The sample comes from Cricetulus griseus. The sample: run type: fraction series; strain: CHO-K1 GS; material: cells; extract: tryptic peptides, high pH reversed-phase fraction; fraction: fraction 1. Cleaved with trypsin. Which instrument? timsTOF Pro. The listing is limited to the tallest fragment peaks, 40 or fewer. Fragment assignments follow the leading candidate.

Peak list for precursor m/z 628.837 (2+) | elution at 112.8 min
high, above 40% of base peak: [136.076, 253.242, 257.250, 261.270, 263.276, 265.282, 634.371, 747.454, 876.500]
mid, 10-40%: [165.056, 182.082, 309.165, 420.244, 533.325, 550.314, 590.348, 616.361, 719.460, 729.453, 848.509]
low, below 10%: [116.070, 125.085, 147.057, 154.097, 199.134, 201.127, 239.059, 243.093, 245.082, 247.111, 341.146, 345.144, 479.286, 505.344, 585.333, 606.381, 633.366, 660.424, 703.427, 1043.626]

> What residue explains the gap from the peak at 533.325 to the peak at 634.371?
The peaks are 101.046 apart, matching threonine (T) with residue mass 101.048.

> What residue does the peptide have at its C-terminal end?
Tyrosine (Y)

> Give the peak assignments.
- y1, 182.082
- b1, 420.244
- b2, 533.325
- b3, 634.371
- b4, 747.454
- b5, 876.500
- b3-H2O, 616.361
- b4-H2O, 729.453
- a3, 606.381
- a4, 719.460
- a5, 848.509
- immonium Y, 136.076

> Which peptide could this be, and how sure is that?
(tmtpro)-DLTLEQAY [near certain, 99%]

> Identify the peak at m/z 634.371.
Ion b3 is the peak at m/z 634.371: the first 3 residues (DLT), charge 1+.

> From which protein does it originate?
Tryptophan--tRNA ligase, cytoplasmic (Wars1, A0A8C2MNR7), residues 209 to 216 (not unique: other genes encoding it, 1).